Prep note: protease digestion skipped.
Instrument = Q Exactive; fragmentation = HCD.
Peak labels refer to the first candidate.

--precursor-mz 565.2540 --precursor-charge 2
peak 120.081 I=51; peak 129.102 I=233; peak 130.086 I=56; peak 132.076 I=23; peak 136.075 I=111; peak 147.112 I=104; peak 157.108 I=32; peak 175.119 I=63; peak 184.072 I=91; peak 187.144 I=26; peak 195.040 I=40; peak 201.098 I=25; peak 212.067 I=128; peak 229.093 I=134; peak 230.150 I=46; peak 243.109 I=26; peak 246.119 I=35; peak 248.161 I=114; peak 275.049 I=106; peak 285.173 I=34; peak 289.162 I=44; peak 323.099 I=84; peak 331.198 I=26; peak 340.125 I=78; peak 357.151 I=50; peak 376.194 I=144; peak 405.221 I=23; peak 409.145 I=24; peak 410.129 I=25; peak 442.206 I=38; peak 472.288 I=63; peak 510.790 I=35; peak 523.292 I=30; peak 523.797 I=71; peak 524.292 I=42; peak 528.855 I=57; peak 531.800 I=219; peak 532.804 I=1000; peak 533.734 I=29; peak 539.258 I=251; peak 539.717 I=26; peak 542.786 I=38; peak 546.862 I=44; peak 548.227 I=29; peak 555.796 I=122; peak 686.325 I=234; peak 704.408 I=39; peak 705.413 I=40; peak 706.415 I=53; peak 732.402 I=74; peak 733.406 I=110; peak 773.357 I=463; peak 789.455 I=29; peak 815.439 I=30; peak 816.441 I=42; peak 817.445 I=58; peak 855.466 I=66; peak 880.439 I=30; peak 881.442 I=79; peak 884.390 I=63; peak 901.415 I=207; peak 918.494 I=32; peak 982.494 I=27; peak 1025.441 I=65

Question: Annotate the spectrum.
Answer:
y6	773.36
y4	539.26
y5	686.33
y7	901.42
y3	376.19
b2	229.09
b2-NH3	212.07
imm(Y)	136.08
b3-NH3	340.13
y1	175.12
y7-NH3	884.39
imm(F)	120.08
b3	357.15
y2	289.16
y7-H2O++	442.21
y1-H2O	157.11
a2	201.10

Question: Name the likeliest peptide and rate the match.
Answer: NNQSFYSNR [99%]

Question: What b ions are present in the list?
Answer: b2 and b3.

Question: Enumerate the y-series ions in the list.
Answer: y1, y2, y3, y4, y5, y6 and y7.

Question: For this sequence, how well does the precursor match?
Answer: Calculation gives m/z 565.2547, hence an error of -1.2 ppm.

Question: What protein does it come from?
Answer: Gametogenetin-binding protein 2 (GGNBP2, Q9H3C7), residues 654 to 662.